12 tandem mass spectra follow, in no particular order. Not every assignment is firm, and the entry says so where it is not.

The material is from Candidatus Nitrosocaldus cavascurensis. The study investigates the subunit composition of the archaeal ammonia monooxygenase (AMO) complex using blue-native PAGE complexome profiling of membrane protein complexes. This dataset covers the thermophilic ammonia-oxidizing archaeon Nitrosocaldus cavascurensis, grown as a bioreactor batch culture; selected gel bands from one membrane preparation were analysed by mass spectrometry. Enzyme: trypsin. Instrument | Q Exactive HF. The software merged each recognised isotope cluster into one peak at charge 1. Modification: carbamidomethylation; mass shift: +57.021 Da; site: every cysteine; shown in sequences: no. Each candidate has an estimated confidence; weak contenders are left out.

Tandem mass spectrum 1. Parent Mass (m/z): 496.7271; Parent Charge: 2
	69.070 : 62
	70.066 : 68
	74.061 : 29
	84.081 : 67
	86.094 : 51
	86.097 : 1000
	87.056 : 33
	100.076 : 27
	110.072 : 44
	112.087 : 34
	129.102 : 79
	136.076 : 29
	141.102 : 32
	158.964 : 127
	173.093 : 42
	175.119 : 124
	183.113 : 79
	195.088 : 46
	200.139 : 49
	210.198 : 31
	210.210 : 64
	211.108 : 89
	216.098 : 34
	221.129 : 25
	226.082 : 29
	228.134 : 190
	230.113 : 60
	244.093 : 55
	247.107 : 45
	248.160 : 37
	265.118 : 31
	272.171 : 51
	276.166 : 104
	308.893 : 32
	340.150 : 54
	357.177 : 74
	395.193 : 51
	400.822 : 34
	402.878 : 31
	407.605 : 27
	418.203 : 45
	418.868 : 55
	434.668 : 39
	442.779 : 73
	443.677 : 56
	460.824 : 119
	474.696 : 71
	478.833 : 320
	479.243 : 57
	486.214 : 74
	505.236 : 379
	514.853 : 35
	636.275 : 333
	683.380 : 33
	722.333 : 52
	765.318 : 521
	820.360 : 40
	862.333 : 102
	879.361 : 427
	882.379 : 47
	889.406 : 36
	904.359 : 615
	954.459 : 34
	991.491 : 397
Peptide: INEMSNER, near certain
Explained peaks:
	69.070 : 62 [?]
	70.066 : 68 [?]
	74.061 : 29 [?]
	84.081 : 67 [?]
	86.094 : 51 [?]
	86.097 : 1000 [immonium L/I]
	87.056 : 33 [immonium N]
	100.076 : 27 [?]
	110.072 : 44 [?]
	112.087 : 34 [immonium R-NH3]
	129.102 : 79 [?]
	136.076 : 29 [?]
	141.102 : 32 [?]
	158.964 : 127 [?]
	173.093 : 42 [?]
	175.119 : 124 [y1]
	183.113 : 79 [?]
	195.088 : 46 [?]
	200.139 : 49 [a2]
	210.198 : 31 [?]
	210.210 : 64 [?]
	211.108 : 89 [b2-NH3]
	216.098 : 34 [int. NE-CO]
	221.129 : 25 [?]
	226.082 : 29 [int. NE-H2O]
	228.134 : 190 [b2]
	230.113 : 60 [?]
	244.093 : 55 [int. NE]
	247.107 : 45 [?]
	248.160 : 37 [?]
	265.118 : 31 [?]
	272.171 : 51 [?]
	276.166 : 104 [?]
	308.893 : 32 [?]
	340.150 : 54 [b3-NH3]
	357.177 : 74 [b3]
	395.193 : 51 [?]
	400.822 : 34 [?]
	402.878 : 31 [?]
	407.605 : 27 [?]
	418.203 : 45 [y3]
	418.868 : 55 [?]
	434.668 : 39 [?]
	442.779 : 73 [?]
	443.677 : 56 [?]
	460.824 : 119 [?]
	474.696 : 71 [?]
	478.833 : 320 [?]
	479.243 : 57 [?]
	486.214 : 74 [?]
	505.236 : 379 [y4]
	514.853 : 35 [?]
	636.275 : 333 [y5]
	683.380 : 33 [?]
	722.333 : 52 [?]
	765.318 : 521 [y6]
	820.360 : 40 [?]
	862.333 : 102 [y7-NH3]
	879.361 : 427 [y7]
	882.379 : 47 [?]
	889.406 : 36 [?]
	904.359 : 615 [?]
	954.459 : 34 [?]
	991.491 : 397 [?]

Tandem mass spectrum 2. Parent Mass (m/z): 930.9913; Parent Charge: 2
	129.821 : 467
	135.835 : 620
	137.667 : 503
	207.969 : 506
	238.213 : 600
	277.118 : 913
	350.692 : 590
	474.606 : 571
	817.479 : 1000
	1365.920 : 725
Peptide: FEIYNTIYPYISPLK, toss-up
Explained peaks:
	129.821 : 467 [?]
	135.835 : 620 [?]
	137.667 : 503 [?]
	207.969 : 506 [?]
	238.213 : 600 [?]
	277.118 : 913 [b2]
	350.692 : 590 [?]
	474.606 : 571 [?]
	817.479 : 1000 [y7]
	1365.920 : 725 [?]

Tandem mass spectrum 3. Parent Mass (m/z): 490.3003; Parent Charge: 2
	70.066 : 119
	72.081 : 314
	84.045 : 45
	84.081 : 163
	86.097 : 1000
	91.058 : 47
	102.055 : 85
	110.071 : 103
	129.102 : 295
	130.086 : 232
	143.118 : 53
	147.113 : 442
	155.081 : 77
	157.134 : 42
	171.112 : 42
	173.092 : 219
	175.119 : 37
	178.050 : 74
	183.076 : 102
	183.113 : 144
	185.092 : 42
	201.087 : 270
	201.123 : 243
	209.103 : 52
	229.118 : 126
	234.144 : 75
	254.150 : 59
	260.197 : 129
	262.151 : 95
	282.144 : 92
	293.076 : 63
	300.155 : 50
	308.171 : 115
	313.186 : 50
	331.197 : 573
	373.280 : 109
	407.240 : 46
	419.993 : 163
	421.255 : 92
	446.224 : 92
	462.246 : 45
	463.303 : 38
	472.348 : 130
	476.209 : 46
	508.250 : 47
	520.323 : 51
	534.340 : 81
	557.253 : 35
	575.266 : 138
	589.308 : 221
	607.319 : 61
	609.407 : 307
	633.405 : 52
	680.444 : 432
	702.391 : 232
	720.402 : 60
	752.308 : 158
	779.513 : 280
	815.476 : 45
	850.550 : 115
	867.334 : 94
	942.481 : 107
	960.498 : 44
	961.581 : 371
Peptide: EAVAHVLLK, near certain
Explained peaks:
	70.066 : 119 [?]
	72.081 : 314 [immonium V]
	84.045 : 45 [immonium E-H2O]
	84.081 : 163 [immonium K-NH3]
	86.097 : 1000 [immonium L/I]
	91.058 : 47 [?]
	102.055 : 85 [a1]
	110.071 : 103 [immonium H]
	129.102 : 295 [y1-H2O]
	130.086 : 232 [y1-NH3]
	143.118 : 53 [int. AV-CO]
	147.113 : 442 [y1]
	155.081 : 77 [?]
	157.134 : 42 [?]
	171.112 : 42 [int. AV]
	173.092 : 219 [a2]
	175.119 : 37 [?]
	178.050 : 74 [?]
	183.076 : 102 [b2-H2O]
	183.113 : 144 [?]
	185.092 : 42 [?]
	201.087 : 270 [b2]
	201.123 : 243 [?]
	209.103 : 52 [int. AH]
	229.118 : 126 [?]
	234.144 : 75 [?]
	254.150 : 59 [?]
	260.197 : 129 [y2]
	262.151 : 95 [?]
	282.144 : 92 [b3-H2O]
	293.076 : 63 [?]
	300.155 : 50 [b3]
	308.171 : 115 [int. VAH]
	313.186 : 50 [?]
	331.197 : 573 [?]
	373.280 : 109 [y3]
	407.240 : 46 [int. VAHV]
	419.993 : 163 [?]
	421.255 : 92 [int. AHVL]
	446.224 : 92 [?]
	462.246 : 45 [?]
	463.303 : 38 [int. HVLL]
	472.348 : 130 [y4]
	476.209 : 46 [?]
	508.250 : 47 [b5]
	520.323 : 51 [?]
	534.340 : 81 [?]
	557.253 : 35 [?]
	575.266 : 138 [?]
	589.308 : 221 [b6-H2O]
	607.319 : 61 [b6]
	609.407 : 307 [y5]
	633.405 : 52 [?]
	680.444 : 432 [y6]
	702.391 : 232 [b7-H2O]
	720.402 : 60 [b7]
	752.308 : 158 [?]
	779.513 : 280 [y7]
	815.476 : 45 [b8-H2O]
	850.550 : 115 [y8]
	867.334 : 94 [?]
	942.481 : 107 [?]
	960.498 : 44 [?]
	961.581 : 371 [?]

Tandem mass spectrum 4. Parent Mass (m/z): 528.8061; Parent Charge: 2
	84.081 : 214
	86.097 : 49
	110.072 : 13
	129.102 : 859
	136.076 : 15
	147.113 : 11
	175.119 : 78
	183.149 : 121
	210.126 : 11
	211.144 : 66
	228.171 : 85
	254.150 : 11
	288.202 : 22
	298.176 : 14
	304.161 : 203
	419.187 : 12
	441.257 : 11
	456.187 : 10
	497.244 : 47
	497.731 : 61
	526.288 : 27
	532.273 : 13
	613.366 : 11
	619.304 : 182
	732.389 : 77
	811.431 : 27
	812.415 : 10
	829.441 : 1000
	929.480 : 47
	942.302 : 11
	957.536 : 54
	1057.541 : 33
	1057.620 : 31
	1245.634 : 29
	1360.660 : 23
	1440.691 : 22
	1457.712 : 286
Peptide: VKPLSIDER, near certain
Explained peaks:
	84.081 : 214 [immonium K-NH3]
	86.097 : 49 [immonium L/I]
	110.072 : 13 [?]
	129.102 : 859 [?]
	136.076 : 15 [?]
	147.113 : 11 [?]
	175.119 : 78 [y1]
	183.149 : 121 [?]
	210.126 : 11 [?]
	211.144 : 66 [b2-NH3]
	228.171 : 85 [b2]
	254.150 : 11 [?]
	288.202 : 22 [?]
	298.176 : 14 [int. PLS]
	304.161 : 203 [y2]
	419.187 : 12 [y3]
	441.257 : 11 [?]
	456.187 : 10 [?]
	497.244 : 47 [?]
	497.731 : 61 [?]
	526.288 : 27 [int. PLSID]
	532.273 : 13 [y4]
	613.366 : 11 [?]
	619.304 : 182 [y5]
	732.389 : 77 [y6]
	811.431 : 27 [y7-H2O]
	812.415 : 10 [y7-NH3]
	829.441 : 1000 [y7]
	929.480 : 47 [?]
	942.302 : 11 [?]
	957.536 : 54 [y8]
	1057.541 : 33 [?]
	1057.620 : 31 [?]
	1245.634 : 29 [?]
	1360.660 : 23 [?]
	1440.691 : 22 [?]
	1457.712 : 286 [?]

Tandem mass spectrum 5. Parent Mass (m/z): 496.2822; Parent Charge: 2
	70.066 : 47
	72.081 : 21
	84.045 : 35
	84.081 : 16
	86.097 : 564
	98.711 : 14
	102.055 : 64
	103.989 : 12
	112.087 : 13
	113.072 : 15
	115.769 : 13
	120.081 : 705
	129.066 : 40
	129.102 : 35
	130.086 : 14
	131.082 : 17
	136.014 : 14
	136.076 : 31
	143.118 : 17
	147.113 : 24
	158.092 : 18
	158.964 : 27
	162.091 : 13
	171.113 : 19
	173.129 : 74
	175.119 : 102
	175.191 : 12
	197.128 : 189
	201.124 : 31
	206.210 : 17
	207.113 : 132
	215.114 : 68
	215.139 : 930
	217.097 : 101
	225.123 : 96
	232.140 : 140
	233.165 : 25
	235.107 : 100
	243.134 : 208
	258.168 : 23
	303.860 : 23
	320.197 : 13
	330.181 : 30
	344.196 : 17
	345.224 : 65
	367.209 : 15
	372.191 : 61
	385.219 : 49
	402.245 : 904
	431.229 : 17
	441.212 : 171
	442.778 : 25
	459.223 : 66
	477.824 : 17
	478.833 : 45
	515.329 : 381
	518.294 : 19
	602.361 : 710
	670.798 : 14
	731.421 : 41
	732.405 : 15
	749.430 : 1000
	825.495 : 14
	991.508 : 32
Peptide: EIFSIGIGR, near certain
Explained peaks:
	70.066 : 47 [?]
	72.081 : 21 [?]
	84.045 : 35 [immonium E-H2O]
	84.081 : 16 [?]
	86.097 : 564 [immonium L/I]
	98.711 : 14 [?]
	102.055 : 64 [a1]
	103.989 : 12 [?]
	112.087 : 13 [immonium R-NH3]
	113.072 : 15 [?]
	115.769 : 13 [?]
	120.081 : 705 [immonium F]
	129.066 : 40 [?]
	129.102 : 35 [?]
	130.086 : 14 [?]
	131.082 : 17 [?]
	136.014 : 14 [?]
	136.076 : 31 [?]
	143.118 : 17 [int. IG-CO]
	147.113 : 24 [?]
	158.092 : 18 [y1-NH3]
	158.964 : 27 [?]
	162.091 : 13 [?]
	171.113 : 19 [int. IG]
	173.129 : 74 [int. SI-CO]
	175.119 : 102 [y1]
	175.191 : 12 [?]
	197.128 : 189 [?]
	201.124 : 31 [int. SI]
	206.210 : 17 [?]
	207.113 : 132 [int. FS-CO]
	215.114 : 68 [y2-NH3]
	215.139 : 930 [a2]
	217.097 : 101 [int. FS-H2O]
	225.123 : 96 [b2-H2O]
	232.140 : 140 [y2]
	233.165 : 25 [?]
	235.107 : 100 [int. FS]
	243.134 : 208 [b2]
	258.168 : 23 [y5++]
	303.860 : 23 [?]
	320.197 : 13 [?]
	330.181 : 30 [?]
	344.196 : 17 [?]
	345.224 : 65 [y3]
	367.209 : 15 [?]
	372.191 : 61 [b3-H2O]
	385.219 : 49 [y4-NH3]
	402.245 : 904 [y4]
	431.229 : 17 [?]
	441.212 : 171 [?]
	442.778 : 25 [?]
	459.223 : 66 [b4-H2O]
	477.824 : 17 [?]
	478.833 : 45 [?]
	515.329 : 381 [y5]
	518.294 : 19 [?]
	602.361 : 710 [y6]
	670.798 : 14 [?]
	731.421 : 41 [y7-H2O]
	732.405 : 15 [y7-NH3]
	749.430 : 1000 [y7]
	825.495 : 14 [?]
	991.508 : 32 [?]

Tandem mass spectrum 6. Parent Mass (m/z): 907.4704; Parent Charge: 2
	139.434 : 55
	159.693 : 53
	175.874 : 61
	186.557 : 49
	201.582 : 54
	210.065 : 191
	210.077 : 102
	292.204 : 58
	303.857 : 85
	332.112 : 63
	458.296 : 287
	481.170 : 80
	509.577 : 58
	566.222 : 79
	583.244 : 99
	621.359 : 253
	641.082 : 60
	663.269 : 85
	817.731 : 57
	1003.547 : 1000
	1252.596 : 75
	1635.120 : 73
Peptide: GDNNPISIPGIDYPITK, toss-up
Explained peaks:
	139.434 : 55 [?]
	159.693 : 53 [?]
	175.874 : 61 [?]
	186.557 : 49 [?]
	201.582 : 54 [?]
	210.065 : 191 [?]
	210.077 : 102 [?]
	292.204 : 58 [?]
	303.857 : 85 [?]
	332.112 : 63 [?]
	458.296 : 287 [y4]
	481.170 : 80 [b5-NH3]
	509.577 : 58 [?]
	566.222 : 79 [?]
	583.244 : 99 [?]
	621.359 : 253 [y5]
	641.082 : 60 [?]
	663.269 : 85 [?]
	817.731 : 57 [?]
	1003.547 : 1000 [y9]
	1252.596 : 75 [?]
	1635.120 : 73 [?]

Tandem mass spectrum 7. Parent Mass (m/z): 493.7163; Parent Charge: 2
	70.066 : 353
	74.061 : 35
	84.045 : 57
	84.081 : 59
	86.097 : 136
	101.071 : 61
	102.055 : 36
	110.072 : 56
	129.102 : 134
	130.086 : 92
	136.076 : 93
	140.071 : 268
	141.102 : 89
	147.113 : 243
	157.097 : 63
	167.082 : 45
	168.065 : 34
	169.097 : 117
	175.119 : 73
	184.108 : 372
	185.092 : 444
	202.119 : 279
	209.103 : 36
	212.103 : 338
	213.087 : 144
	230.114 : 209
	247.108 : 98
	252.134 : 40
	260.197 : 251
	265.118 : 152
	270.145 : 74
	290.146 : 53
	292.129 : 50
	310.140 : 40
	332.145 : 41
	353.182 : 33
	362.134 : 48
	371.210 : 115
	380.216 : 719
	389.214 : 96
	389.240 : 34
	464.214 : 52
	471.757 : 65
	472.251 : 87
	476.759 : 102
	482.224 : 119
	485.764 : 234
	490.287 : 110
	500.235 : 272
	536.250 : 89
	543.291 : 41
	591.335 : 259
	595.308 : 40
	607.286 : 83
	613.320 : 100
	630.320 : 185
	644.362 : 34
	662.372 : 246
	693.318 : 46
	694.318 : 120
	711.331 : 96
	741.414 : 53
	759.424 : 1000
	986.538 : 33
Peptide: EYSAM[+15.9949]VDR, very likely
Explained peaks:
	70.066 : 353 [?]
	74.061 : 35 [?]
	84.045 : 57 [immonium E-H2O]
	84.081 : 59 [?]
	86.097 : 136 [?]
	101.071 : 61 [?]
	102.055 : 36 [a1]
	110.072 : 56 [?]
	129.102 : 134 [?]
	130.086 : 92 [?]
	136.076 : 93 [immonium Y]
	140.071 : 268 [?]
	141.102 : 89 [?]
	147.113 : 243 [?]
	157.097 : 63 [?]
	167.082 : 45 [?]
	168.065 : 34 [?]
	169.097 : 117 [?]
	175.119 : 73 [y1]
	184.108 : 372 [?]
	185.092 : 444 [?]
	202.119 : 279 [?]
	209.103 : 36 [?]
	212.103 : 338 [?]
	213.087 : 144 [?]
	230.114 : 209 [?]
	247.108 : 98 [?]
	252.134 : 40 [?]
	260.197 : 251 [?]
	265.118 : 152 [a2]
	270.145 : 74 [?]
	290.146 : 53 [y2]
	292.129 : 50 [?]
	310.140 : 40 [?]
	332.145 : 41 [?]
	353.182 : 33 [?]
	362.134 : 48 [b3-H2O]
	371.210 : 115 [?]
	380.216 : 719 [?]
	389.214 : 96 [y3]
	389.240 : 34 [?]
	464.214 : 52 [?]
	471.757 : 65 [?]
	472.251 : 87 [y4-CH4SO]
	476.759 : 102 [?]
	482.224 : 119 [?]
	485.764 : 234 [?]
	490.287 : 110 [?]
	500.235 : 272 [?]
	536.250 : 89 [y4]
	543.291 : 41 [y5-CH4SO]
	591.335 : 259 [?]
	595.308 : 40 [?]
	607.286 : 83 [y5]
	613.320 : 100 [?]
	630.320 : 185 [y6-CH4SO]
	644.362 : 34 [?]
	662.372 : 246 [?]
	693.318 : 46 [?]
	694.318 : 120 [y6]
	711.331 : 96 [?]
	741.414 : 53 [?]
	759.424 : 1000 [?]
	986.538 : 33 [?]

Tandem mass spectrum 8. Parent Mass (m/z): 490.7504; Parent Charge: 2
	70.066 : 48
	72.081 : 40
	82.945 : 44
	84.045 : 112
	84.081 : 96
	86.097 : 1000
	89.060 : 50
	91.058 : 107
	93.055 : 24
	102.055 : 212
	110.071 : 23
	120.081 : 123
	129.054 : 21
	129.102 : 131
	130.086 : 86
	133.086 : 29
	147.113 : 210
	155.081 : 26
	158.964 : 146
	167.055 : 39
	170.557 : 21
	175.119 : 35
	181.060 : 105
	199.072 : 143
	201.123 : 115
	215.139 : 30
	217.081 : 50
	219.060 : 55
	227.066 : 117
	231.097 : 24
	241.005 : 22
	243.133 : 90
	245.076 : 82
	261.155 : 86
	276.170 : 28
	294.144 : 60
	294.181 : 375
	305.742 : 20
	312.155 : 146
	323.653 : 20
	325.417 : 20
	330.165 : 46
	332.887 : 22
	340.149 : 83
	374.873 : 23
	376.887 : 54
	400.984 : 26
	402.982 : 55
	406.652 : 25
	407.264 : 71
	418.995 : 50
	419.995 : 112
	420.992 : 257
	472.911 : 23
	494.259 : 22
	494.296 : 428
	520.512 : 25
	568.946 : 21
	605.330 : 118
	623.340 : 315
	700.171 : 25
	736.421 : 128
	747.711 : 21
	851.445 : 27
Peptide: EDLESLFK, near certain
Explained peaks:
	70.066 : 48 [?]
	72.081 : 40 [?]
	82.945 : 44 [?]
	84.045 : 112 [immonium E-H2O]
	84.081 : 96 [immonium K-NH3]
	86.097 : 1000 [immonium L/I]
	89.060 : 50 [?]
	91.058 : 107 [?]
	93.055 : 24 [?]
	102.055 : 212 [a1]
	110.071 : 23 [?]
	120.081 : 123 [immonium F]
	129.054 : 21 [?]
	129.102 : 131 [y1-H2O]
	130.086 : 86 [y1-NH3]
	133.086 : 29 [?]
	147.113 : 210 [y1]
	155.081 : 26 [?]
	158.964 : 146 [?]
	167.055 : 39 [?]
	170.557 : 21 [?]
	175.119 : 35 [?]
	181.060 : 105 [?]
	199.072 : 143 [?]
	201.123 : 115 [int. SL]
	215.139 : 30 [int. LE-CO]
	217.081 : 50 [a2]
	219.060 : 55 [?]
	227.066 : 117 [b2-H2O]
	231.097 : 24 [?]
	241.005 : 22 [?]
	243.133 : 90 [int. LE]
	245.076 : 82 [b2]
	261.155 : 86 [?]
	276.170 : 28 [y2-H2O]
	294.144 : 60 [?]
	294.181 : 375 [y2]
	305.742 : 20 [?]
	312.155 : 146 [?]
	323.653 : 20 [?]
	325.417 : 20 [?]
	330.165 : 46 [a3]
	332.887 : 22 [?]
	340.149 : 83 [b3-H2O]
	374.873 : 23 [?]
	376.887 : 54 [?]
	400.984 : 26 [?]
	402.982 : 55 [?]
	406.652 : 25 [?]
	407.264 : 71 [y3]
	418.995 : 50 [?]
	419.995 : 112 [?]
	420.992 : 257 [?]
	472.911 : 23 [?]
	494.259 : 22 [?]
	494.296 : 428 [y4]
	520.512 : 25 [?]
	568.946 : 21 [?]
	605.330 : 118 [y5-H2O]
	623.340 : 315 [y5]
	700.171 : 25 [?]
	736.421 : 128 [y6]
	747.711 : 21 [?]
	851.445 : 27 [y7]

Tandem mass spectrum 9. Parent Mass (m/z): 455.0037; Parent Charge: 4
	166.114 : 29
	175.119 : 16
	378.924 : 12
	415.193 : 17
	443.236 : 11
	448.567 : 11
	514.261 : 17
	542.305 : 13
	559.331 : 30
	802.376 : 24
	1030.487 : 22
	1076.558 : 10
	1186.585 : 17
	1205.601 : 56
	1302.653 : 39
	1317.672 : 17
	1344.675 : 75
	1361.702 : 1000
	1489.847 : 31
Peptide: EPTPRPVIEHKEEKK, toss-up
Explained peaks:
	166.114 : 29 [?]
	175.119 : 16 [?]
	378.924 : 12 [?]
	415.193 : 17 [?]
	443.236 : 11 [?]
	448.567 : 11 [?]
	514.261 : 17 [?]
	542.305 : 13 [?]
	559.331 : 30 [?]
	802.376 : 24 [?]
	1030.487 : 22 [?]
	1076.558 : 10 [?]
	1186.585 : 17 [?]
	1205.601 : 56 [?]
	1302.653 : 39 [?]
	1317.672 : 17 [?]
	1344.675 : 75 [?]
	1361.702 : 1000 [?]
	1489.847 : 31 [y12]

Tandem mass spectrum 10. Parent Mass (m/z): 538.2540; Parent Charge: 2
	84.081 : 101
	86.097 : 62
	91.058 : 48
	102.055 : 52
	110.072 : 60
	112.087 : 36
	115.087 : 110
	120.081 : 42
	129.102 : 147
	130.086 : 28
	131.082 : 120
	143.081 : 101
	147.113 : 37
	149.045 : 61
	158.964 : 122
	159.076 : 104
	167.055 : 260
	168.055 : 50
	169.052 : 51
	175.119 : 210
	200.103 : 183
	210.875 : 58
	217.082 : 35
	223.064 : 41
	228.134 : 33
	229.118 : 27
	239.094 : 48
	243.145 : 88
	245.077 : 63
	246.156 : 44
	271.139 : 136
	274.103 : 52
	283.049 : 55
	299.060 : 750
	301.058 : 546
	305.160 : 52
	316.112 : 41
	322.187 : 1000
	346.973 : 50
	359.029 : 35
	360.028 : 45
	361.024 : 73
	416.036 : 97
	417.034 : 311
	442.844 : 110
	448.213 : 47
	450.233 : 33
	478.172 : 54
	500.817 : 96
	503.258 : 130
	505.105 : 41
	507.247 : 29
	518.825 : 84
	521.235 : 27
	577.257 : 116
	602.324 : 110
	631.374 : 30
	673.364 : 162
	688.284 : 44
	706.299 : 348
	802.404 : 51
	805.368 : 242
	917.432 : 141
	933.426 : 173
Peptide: SADEAVQEAR, very likely
Explained peaks:
	84.081 : 101 [?]
	86.097 : 62 [?]
	91.058 : 48 [?]
	102.055 : 52 [immonium E]
	110.072 : 60 [?]
	112.087 : 36 [immonium R-NH3]
	115.087 : 110 [?]
	120.081 : 42 [?]
	129.102 : 147 [?]
	130.086 : 28 [?]
	131.082 : 120 [a2]
	143.081 : 101 [?]
	147.113 : 37 [?]
	149.045 : 61 [?]
	158.964 : 122 [?]
	159.076 : 104 [b2]
	167.055 : 260 [?]
	168.055 : 50 [?]
	169.052 : 51 [?]
	175.119 : 210 [y1]
	200.103 : 183 [?]
	210.875 : 58 [?]
	217.082 : 35 [?]
	223.064 : 41 [?]
	228.134 : 33 [?]
	229.118 : 27 [?]
	239.094 : 48 [?]
	243.145 : 88 [?]
	245.077 : 63 [?]
	246.156 : 44 [y2]
	271.139 : 136 [?]
	274.103 : 52 [b3]
	283.049 : 55 [?]
	299.060 : 750 [?]
	301.058 : 546 [?]
	305.160 : 52 [?]
	316.112 : 41 [?]
	322.187 : 1000 [?]
	346.973 : 50 [?]
	359.029 : 35 [?]
	360.028 : 45 [?]
	361.024 : 73 [?]
	416.036 : 97 [?]
	417.034 : 311 [?]
	442.844 : 110 [?]
	448.213 : 47 [?]
	450.233 : 33 [?]
	478.172 : 54 [?]
	500.817 : 96 [?]
	503.258 : 130 [y4]
	505.105 : 41 [?]
	507.247 : 29 [?]
	518.825 : 84 [?]
	521.235 : 27 [?]
	577.257 : 116 [?]
	602.324 : 110 [y5]
	631.374 : 30 [?]
	673.364 : 162 [y6]
	688.284 : 44 [?]
	706.299 : 348 [?]
	802.404 : 51 [y7]
	805.368 : 242 [?]
	917.432 : 141 [y8]
	933.426 : 173 [?]

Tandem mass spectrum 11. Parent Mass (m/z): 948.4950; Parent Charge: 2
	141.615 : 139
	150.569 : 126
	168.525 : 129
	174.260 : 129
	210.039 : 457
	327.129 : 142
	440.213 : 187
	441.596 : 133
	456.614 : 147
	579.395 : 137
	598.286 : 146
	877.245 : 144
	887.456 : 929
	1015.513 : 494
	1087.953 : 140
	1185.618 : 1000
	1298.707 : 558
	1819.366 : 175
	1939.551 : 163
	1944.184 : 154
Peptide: ASPDNIIGIQPGLETGSAR, toss-up
Explained peaks:
	141.615 : 139 [?]
	150.569 : 126 [?]
	168.525 : 129 [?]
	174.260 : 129 [?]
	210.039 : 457 [?]
	327.129 : 142 [int. PDN]
	440.213 : 187 [int. PDNI]
	441.596 : 133 [?]
	456.614 : 147 [?]
	579.395 : 137 [?]
	598.286 : 146 [b6]
	877.245 : 144 [?]
	887.456 : 929 [y9]
	1015.513 : 494 [y10]
	1087.953 : 140 [?]
	1185.618 : 1000 [y12]
	1298.707 : 558 [y13]
	1819.366 : 175 [?]
	1939.551 : 163 [?]
	1944.184 : 154 [?]

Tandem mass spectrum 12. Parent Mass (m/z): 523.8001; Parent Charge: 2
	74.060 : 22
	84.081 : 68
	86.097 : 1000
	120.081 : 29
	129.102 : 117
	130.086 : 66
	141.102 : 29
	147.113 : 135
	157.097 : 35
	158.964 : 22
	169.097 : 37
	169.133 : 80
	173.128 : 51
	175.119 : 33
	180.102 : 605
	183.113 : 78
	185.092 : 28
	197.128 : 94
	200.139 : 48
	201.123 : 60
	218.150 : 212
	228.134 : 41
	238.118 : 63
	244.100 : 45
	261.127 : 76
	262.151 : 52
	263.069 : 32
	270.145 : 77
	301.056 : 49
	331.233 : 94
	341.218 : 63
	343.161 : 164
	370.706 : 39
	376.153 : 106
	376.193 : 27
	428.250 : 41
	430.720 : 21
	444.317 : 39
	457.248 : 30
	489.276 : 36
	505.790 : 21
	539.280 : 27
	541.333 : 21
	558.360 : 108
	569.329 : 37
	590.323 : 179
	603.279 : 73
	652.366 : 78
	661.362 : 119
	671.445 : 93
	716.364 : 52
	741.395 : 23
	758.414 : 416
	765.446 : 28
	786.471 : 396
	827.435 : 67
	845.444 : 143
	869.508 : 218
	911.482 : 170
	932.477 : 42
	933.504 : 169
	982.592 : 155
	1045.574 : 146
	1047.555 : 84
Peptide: LM[+15.9949]DINLIAK, near certain
Explained peaks:
	74.060 : 22 [?]
	84.081 : 68 [immonium K-NH3]
	86.097 : 1000 [immonium L/I]
	120.081 : 29 [?]
	129.102 : 117 [y1-H2O]
	130.086 : 66 [y1-NH3]
	141.102 : 29 [?]
	147.113 : 135 [y1]
	157.097 : 35 [?]
	158.964 : 22 [?]
	169.097 : 37 [?]
	169.133 : 80 [?]
	173.128 : 51 [?]
	175.119 : 33 [?]
	180.102 : 605 [?]
	183.113 : 78 [?]
	185.092 : 28 [?]
	197.128 : 94 [b2-CH4SO]
	200.139 : 48 [y2-H2O]
	201.123 : 60 [y2-NH3]
	218.150 : 212 [y2]
	228.134 : 41 [?]
	238.118 : 63 [?]
	244.100 : 45 [?]
	261.127 : 76 [b2]
	262.151 : 52 [?]
	263.069 : 32 [?]
	270.145 : 77 [?]
	301.056 : 49 [?]
	331.233 : 94 [y3]
	341.218 : 63 [int. INL]
	343.161 : 164 [int. DIN]
	370.706 : 39 [?]
	376.153 : 106 [b3]
	376.193 : 27 [?]
	428.250 : 41 [?]
	430.720 : 21 [?]
	444.317 : 39 [y4]
	457.248 : 30 [?]
	489.276 : 36 [?]
	505.790 : 21 [?]
	539.280 : 27 [b5-CH4SO]
	541.333 : 21 [y5-NH3]
	558.360 : 108 [y5]
	569.329 : 37 [?]
	590.323 : 179 [?]
	603.279 : 73 [b5]
	652.366 : 78 [b6-CH4SO]
	661.362 : 119 [?]
	671.445 : 93 [y6]
	716.364 : 52 [b6]
	741.395 : 23 [?]
	758.414 : 416 [?]
	765.446 : 28 [b7-CH4SO]
	786.471 : 396 [y7]
	827.435 : 67 [?]
	845.444 : 143 [?]
	869.508 : 218 [y8-CH4SO]
	911.482 : 170 [?]
	932.477 : 42 [?]
	933.504 : 169 [y8]
	982.592 : 155 [?]
	1045.574 : 146 [?]
	1047.555 : 84 [?]